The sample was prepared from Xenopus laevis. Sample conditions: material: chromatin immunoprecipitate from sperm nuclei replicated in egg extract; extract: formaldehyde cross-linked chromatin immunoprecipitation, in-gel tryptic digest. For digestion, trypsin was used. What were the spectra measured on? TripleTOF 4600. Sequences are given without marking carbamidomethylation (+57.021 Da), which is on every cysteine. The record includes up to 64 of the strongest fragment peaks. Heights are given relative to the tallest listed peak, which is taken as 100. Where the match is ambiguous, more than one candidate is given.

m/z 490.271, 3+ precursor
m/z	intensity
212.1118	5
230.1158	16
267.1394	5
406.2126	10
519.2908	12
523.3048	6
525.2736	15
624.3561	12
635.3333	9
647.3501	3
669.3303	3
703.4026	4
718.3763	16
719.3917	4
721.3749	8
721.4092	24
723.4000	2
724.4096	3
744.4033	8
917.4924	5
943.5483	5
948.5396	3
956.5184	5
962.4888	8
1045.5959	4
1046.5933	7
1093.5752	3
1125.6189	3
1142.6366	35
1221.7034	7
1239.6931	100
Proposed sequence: TQPPPNLPVGPSHK
Confidence in the match: secure, 99%
Elemental formula: C66H105N19O19 | Explained intensity: 71% | Observed mass: 1467.791 Da
Peak identities: 525.2736 (y5), 624.3561 (y6), 721.4092 (y7), 948.5396 (y9), 1045.5959 (y10), 523.3048 (y10++), 1142.6366 (y11), 1239.6931 (y12), 230.1158 (b2), 635.3333 (b6), 703.4026 (y7-H2O), 1125.6189 (y11-NH3), 1221.7034 (y12-H2O), 406.2126 (b4-H2O)